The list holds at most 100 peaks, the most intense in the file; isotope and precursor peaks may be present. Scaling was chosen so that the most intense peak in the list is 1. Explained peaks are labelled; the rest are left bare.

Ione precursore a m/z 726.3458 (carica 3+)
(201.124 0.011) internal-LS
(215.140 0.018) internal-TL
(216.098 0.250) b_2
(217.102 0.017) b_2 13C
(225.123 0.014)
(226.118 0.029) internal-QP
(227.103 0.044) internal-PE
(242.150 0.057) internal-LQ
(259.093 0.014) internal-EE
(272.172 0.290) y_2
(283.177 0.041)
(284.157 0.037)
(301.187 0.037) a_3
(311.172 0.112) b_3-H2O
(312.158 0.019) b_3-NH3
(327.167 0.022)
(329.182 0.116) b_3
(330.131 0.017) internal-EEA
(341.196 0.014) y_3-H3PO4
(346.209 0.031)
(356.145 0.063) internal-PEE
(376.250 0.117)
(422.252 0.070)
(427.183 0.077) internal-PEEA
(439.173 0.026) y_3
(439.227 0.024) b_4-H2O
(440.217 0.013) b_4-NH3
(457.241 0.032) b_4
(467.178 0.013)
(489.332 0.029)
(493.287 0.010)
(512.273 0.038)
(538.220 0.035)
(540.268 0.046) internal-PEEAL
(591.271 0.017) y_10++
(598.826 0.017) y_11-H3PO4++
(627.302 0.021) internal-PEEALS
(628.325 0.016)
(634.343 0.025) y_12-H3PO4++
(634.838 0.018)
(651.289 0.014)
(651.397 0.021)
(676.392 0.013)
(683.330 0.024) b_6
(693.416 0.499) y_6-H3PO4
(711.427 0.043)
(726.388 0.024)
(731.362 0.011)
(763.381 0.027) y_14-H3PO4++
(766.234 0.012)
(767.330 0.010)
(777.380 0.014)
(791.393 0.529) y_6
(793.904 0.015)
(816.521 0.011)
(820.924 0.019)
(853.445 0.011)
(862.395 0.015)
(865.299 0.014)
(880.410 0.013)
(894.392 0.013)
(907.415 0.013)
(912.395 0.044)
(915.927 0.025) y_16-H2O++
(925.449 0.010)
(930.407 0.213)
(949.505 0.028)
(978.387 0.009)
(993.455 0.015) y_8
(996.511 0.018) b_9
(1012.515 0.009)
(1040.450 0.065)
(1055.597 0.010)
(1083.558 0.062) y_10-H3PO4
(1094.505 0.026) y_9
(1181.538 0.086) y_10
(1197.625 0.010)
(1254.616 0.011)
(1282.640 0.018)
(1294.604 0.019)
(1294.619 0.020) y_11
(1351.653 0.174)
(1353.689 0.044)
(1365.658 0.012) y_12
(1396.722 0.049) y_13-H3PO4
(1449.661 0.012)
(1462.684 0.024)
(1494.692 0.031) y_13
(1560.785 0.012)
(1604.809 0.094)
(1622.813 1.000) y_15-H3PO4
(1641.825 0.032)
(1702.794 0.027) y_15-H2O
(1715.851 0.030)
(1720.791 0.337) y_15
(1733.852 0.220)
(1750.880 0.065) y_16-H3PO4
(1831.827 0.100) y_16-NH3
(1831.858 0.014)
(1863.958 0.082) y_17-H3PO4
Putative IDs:
#1 NTLQPEEALSTSDPRVS[Phospho]PR (99%)
Intensity explained: 70%; Protein match: Caspase recruitment domain-containing protein 11 (CARD11, Q9BXL7); Species: Homo sapiens; Precursor neutral mass: 2176.016 Da

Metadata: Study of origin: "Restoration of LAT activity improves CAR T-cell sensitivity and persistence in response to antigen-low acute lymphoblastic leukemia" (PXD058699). Taxon: Homo sapiens. Protein digestion was performed with trypsin. The instrument in this experiment was Q Exactive HF-X. Fragments with a clear isotope pattern were recalculated as singly charged ions.